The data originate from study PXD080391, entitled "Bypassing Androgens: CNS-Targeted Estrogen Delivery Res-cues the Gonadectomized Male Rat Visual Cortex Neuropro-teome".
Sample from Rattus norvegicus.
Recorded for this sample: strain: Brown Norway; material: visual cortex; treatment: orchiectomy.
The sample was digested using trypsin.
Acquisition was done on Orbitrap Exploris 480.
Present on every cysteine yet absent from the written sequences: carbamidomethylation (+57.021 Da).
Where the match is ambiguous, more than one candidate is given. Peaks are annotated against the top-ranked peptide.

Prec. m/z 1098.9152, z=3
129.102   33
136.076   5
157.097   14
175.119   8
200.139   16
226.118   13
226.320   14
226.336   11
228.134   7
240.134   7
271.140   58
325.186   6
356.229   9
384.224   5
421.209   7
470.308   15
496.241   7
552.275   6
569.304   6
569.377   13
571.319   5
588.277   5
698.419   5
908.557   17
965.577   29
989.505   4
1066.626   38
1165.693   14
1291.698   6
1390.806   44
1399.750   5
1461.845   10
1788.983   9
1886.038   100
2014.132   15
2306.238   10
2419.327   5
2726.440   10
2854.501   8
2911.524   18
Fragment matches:
mz,ion
129.102,a2
136.076,immonium Y
157.097,b2
175.119,y1
200.139,internal-NI-CO
226.118,internal-PQ
228.134,internal-NI
271.140,b3
325.186,internal-PQV
356.229,y3-NH3
384.224,b4
421.209,internal-YEK
470.308,y4
496.241,internal-PPTEA
552.275,b7-NH3
569.304,b7
569.377,y5
698.419,y6
908.557,y8
965.577,y9
989.505,b11
1066.626,y10
1165.693,y11
1291.698,y23^2
1390.806,y13
1461.845,y14
1788.983,y17
1886.038,y18
2014.132,y19
2306.238,y21
2419.327,y22
2726.440,y25
2854.501,y27
2911.524,y28
ID: GVNIGGAGSYIYEKPPTEAPQVTGPIEVPVVR, 99%
Mods: none
Chemical formula: C149H236N38O46
Precursor mass error: -1.8 ppm
Backbone bonds with an ion: 21 of 31
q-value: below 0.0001
Order not fixed by the main ion series: G1-V2, G6-A7, G8-S9, Y12-E13, P16-E18, P20-Q21, P25-I26, P29-V31